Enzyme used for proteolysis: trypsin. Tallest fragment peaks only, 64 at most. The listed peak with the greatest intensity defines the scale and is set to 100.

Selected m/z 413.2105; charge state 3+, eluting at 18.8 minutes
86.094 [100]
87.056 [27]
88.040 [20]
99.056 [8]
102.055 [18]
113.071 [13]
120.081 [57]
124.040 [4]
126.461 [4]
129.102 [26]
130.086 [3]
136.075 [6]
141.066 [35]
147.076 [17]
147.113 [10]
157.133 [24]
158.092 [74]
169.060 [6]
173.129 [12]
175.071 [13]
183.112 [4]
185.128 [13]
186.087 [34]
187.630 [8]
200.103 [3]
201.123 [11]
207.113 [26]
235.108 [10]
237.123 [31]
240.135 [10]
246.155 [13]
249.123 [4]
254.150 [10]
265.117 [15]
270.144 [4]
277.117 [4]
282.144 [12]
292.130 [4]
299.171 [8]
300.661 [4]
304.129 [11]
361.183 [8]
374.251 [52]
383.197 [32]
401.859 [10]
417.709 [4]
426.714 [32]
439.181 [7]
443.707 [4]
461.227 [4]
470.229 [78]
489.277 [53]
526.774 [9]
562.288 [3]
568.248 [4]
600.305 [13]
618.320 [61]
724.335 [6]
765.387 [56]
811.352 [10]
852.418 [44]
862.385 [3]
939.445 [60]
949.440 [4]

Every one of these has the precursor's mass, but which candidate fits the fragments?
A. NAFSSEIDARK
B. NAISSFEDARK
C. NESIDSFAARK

Option B. Counting the matched b and y ions gives 7 for A, 15 for B and 4 for C.

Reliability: 0.99
Explained peaks:
86.094	immonium L/I
87.056	a1
88.040	immonium D
102.055	immonium E
120.081	immonium F
129.102	y1-H2O
130.086	y1-NH3
147.076	int SS-CO
147.113	y1
157.133	int AI-CO
158.092	a2
169.060	b2-NH3
173.129	int IS-CO
175.071	int SS
183.112	int IS-H2O
185.128	int AI
186.087	b2
187.630	y3^2
201.123	int IS
207.113	int SF-CO
235.108	int SF
249.123	int FE-CO
277.117	int FE
282.144	b3-NH3
299.171	b3
300.661	y5-H2O^2
374.251	y3
383.197	y6^2
417.709	y7-H2O^2
426.714	y7^2
461.227	y8-H2O^2
470.229	y8^2
489.277	y4
526.774	y9^2
562.288	y10^2
600.305	y5-H2O
618.320	y5
765.387	y6
852.418	y7
939.445	y8